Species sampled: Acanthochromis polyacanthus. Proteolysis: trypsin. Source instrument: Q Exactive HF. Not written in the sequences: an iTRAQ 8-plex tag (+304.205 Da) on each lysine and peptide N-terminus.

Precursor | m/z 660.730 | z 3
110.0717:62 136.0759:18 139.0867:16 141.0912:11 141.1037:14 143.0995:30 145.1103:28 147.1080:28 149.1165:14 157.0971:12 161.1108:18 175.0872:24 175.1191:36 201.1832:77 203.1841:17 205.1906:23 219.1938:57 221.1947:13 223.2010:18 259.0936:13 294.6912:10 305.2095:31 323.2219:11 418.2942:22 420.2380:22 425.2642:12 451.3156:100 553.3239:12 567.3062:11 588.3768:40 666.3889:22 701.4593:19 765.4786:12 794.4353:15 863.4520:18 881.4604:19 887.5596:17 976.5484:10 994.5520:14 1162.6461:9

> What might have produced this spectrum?
* DFVGASLVSVLHK | near certain

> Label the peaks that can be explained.
110.0717 (imm. H), 157.0971 (int(VG)), 294.6912 (y2²⁺), 305.2095 (cleaved tag), 420.2380 (b1), 451.3156 (y1), 567.3062 (b2), 588.3768 (y2), 701.4593 (y3), 794.4353 (b5), 863.4520 (b6-H2O), 881.4604 (b6), 887.5596 (y5), 976.5484 (b7-H2O), 994.5520 (b7), 1162.6461 (b9-H2O)

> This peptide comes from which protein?
Rap1 GTPase-GDP dissociation stimulator 1 (A0A3Q1G6N1), residues 528 to 540 (not unique: other genes encoding it, 2).

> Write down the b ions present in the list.
b1, b2, b5, b6 and b7.